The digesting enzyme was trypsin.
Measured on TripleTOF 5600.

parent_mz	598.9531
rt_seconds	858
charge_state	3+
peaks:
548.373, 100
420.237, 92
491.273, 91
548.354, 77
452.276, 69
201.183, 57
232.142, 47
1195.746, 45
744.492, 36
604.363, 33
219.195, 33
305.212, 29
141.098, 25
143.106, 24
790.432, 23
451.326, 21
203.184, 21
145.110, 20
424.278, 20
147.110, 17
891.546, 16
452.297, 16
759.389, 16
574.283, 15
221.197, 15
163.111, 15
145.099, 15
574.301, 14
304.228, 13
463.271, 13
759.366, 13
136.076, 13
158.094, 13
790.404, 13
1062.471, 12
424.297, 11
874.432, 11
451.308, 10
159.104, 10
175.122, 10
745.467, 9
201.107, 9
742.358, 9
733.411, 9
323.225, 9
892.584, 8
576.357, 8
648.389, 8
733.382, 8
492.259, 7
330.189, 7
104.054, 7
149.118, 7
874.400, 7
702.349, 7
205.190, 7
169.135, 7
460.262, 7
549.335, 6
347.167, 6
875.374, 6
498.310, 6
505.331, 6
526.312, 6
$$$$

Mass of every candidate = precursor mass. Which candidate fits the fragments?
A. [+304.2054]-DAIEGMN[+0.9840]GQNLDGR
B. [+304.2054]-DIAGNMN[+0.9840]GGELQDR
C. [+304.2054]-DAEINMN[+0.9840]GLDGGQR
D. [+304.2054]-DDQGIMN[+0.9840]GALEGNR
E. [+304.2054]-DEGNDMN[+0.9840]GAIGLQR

[+304.2054]-DAIEGMN[+0.9840]GQNLDGR, listed as A.

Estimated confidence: very strong, 99%
Peak assignments:
m/z 104.054: Imm-M
m/z 158.094: y1-NH3
m/z 175.122: y1
m/z 232.142: y2
m/z 305.212: cleaved tag
m/z 347.167: y3
m/z 420.237: b1
m/z 491.273: b2
m/z 574.301: y5
m/z 576.357: a3
m/z 604.363: b3
m/z 702.349: y6
m/z 733.411: b4
m/z 742.358: y7-NH3
m/z 759.366: y7
m/z 790.432: b5
m/z 874.400: y8
m/z 1062.471: y10